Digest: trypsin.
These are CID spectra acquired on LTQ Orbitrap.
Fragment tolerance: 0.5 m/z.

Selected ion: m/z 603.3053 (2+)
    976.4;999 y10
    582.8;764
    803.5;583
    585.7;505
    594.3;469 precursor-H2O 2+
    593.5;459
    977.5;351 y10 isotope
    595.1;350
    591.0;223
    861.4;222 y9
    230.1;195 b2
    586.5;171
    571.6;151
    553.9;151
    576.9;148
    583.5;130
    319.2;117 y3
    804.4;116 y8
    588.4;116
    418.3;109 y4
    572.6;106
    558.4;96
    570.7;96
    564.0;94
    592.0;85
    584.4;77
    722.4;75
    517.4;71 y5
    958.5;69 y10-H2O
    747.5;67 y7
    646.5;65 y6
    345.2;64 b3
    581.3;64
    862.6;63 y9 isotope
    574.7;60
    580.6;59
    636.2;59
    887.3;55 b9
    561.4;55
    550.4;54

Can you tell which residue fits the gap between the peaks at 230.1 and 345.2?
The gap equals 115.1 and corresponds to aspartate (D), which has a residue mass of 115.0.

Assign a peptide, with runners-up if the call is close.
* TQDGGTEVVTAK: 99%